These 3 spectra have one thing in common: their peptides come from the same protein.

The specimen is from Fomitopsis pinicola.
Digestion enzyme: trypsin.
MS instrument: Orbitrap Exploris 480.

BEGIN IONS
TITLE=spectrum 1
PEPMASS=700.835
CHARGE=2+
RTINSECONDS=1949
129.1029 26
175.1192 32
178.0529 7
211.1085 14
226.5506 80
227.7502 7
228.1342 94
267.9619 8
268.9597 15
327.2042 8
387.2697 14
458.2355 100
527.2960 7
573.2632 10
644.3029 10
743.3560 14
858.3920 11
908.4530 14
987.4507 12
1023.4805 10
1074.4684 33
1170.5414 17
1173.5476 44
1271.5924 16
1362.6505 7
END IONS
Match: VQVSEDVADPADR
Confidence: confident
Ions assigned:
- y1, 175.12
- b2-NH3, 211.11
- b2, 228.13
- b3, 327.20
- y4, 458.24
- y5, 573.26
- y6, 644.30
- y7, 743.36
- y8, 858.39
- y9, 987.45
- b10-NH3, 1023.48
- y10, 1074.47
- y11, 1173.55

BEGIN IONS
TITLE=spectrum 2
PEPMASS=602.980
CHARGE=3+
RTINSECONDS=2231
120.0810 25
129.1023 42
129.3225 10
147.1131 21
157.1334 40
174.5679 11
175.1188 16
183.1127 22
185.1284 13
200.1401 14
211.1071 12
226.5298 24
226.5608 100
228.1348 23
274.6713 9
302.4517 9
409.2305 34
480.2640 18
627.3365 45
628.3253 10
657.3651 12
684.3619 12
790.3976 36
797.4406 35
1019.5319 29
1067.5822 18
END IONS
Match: LNPDDGKNGVGIFAPHR
Confidence: confident
Ions assigned:
- imm. F, 120.08
- y1, 175.12
- a2, 200.14
- b2-NH3, 211.11
- b2, 228.13
- y3, 409.23
- y4, 480.26
- y5, 627.34
- y13 2+, 684.36
- y15 2+, 790.40
- y7, 797.44
- y10, 1067.58

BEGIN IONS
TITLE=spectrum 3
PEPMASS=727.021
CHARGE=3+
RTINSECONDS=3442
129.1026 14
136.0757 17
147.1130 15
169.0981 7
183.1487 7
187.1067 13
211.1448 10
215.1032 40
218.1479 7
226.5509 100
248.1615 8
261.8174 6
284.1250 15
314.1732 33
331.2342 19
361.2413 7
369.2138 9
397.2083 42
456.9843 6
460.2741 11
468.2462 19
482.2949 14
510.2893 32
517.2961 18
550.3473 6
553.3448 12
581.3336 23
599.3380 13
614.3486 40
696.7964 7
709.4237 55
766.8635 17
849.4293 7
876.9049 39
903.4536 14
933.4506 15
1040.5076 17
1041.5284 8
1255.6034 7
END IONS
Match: VDVLGYYNSQHHFEELTK
Confidence: confident
Ions assigned:
- y1-H2O, 129.10
- imm. Y, 136.08
- y1, 147.11
- a2, 187.11
- b2, 215.10
- y2, 248.16
- b3, 314.17
- y3, 361.24
- y12 2+, 766.86
- y14 2+, 876.90
- y7, 903.45
- y15 2+, 933.45
- y8, 1040.51
- y10, 1255.60

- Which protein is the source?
  Uncharacterized protein (FOMPIDRAFT_1118373, S8EBX1, Fomitopsis schrenkii).

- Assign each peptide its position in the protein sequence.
  VDVLGYYNSQHHFEELTK (77-94), LNPDDGKNGVGIFAPHR (98-114), VQVSEDVADPADR (319-331).

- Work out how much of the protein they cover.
  Out of 377 residues, 48; that is 13%.